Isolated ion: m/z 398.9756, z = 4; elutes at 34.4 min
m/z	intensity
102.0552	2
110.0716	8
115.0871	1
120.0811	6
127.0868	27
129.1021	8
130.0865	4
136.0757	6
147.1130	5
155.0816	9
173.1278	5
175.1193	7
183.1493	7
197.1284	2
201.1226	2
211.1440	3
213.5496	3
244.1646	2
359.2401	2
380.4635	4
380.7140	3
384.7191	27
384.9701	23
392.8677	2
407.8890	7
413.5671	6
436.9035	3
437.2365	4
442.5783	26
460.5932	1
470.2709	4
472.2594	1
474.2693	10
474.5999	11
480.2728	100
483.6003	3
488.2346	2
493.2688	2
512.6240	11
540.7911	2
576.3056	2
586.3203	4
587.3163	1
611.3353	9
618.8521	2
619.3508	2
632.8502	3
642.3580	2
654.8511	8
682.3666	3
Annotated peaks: 175.1193 = y1, 359.2401 = y3, 682.3666 = y6, 493.2688 = y8²⁺, 413.5671 = y10³⁺, 442.5783 = y11³⁺, 480.2728 = y12³⁺, 512.6240 = y13³⁺, 384.7191 = y13⁴⁺, 155.0816 = b2, 611.3353 = y10-NH3²⁺, 654.8511 = y11-NH3²⁺, 127.0868 = a2, 173.1278 = LS-CO internal, 183.1493 = PL-CO internal, 201.1226 = LS internal, 211.1440 = PL internal, 102.0552 = imm(E), 110.0716 = imm(H), 120.0811 = imm(F), 384.9701 = y13⁴⁺+i
Possible sequences:
#1 GPLSPRFRGEHALR (confidence 99%)
Molecular formula: C70H113N25O18
Calculated mass: 1591.8695 Da
Mass error: +2.4 ppm
Bond coverage: 8 of 13
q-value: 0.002
Measured neutral mass: 1591.873 Da
Order not fixed by the main ion series: P5-R6, F7-R8, G9-H11, A12-L13

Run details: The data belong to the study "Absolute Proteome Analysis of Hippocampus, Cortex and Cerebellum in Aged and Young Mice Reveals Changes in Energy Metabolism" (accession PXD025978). Sample: Mus musculus. Experimental condition: strain: C57BL/10J; extract: SDS lysate, MED FASP LysC and trypsin digest. Digestion enzyme: trypsin. Spectra were recorded on Q Exactive HF using HCD fragmentation.